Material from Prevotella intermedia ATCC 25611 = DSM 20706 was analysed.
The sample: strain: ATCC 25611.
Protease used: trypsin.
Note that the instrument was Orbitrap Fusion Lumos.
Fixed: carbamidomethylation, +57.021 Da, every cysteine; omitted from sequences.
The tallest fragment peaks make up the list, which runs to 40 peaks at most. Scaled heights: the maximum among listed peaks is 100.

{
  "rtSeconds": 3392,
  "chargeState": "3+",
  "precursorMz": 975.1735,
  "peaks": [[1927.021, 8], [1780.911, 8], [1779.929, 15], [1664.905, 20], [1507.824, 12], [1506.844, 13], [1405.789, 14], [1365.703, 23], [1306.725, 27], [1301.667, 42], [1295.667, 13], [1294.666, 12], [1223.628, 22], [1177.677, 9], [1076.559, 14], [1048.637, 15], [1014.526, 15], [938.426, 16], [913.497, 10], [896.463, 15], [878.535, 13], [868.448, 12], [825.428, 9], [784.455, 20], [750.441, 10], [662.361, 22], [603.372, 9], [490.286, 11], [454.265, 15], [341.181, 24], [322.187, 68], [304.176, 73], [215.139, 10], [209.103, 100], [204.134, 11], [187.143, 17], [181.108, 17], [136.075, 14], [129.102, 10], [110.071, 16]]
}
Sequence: HAIPTAAYATFDGTTVEEGLKFLETLK (very high, 99%)
Modifications: none
Molecular formula: C134H207N31O42
Calculated monoisotopic mass: 2922.5015 Da
Precursor mass error: -1.0 ppm
Explained intensity: 73%
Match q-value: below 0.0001
From protein: Phosphoribosylamine--glycine ligase (purD, A0A2M8M3E1)
Taxon: Prevotella intermedia
Precursor neutral mass: 2922.499 Da
Stretches of unproven order: H1-A2, P4-A7, G13-T14, G19-L20, E24-K27
Peak assignments: imm. H (110.071), y1-H2O (129.102), imm. Y (136.075), a2 (181.108), b2 (209.103), b3-H2O (304.176), b3 (322.187), internal PTAA (341.181), y4 (490.286), y5 (603.372), b7 (662.361), y6 (750.441), b8 (825.428), y7 (878.535), b9 (896.463), y18^2 (1014.526), y9 (1048.637), y10 (1177.677), y24^2 (1301.667), y11 (1306.725), y12 (1405.789), y13 (1506.844), y15 (1664.905), y16 (1779.929), y17 (1927.021)
Further peaks fit a co-eluting peptide: TILSGIAAFYEPEQLIGK [z=2] - y2 (204.134), b2 (215.139), y7 (784.455), y8 (913.497), y9 (1076.559), y10 (1223.628), y11 (1294.666), y12 (1365.703)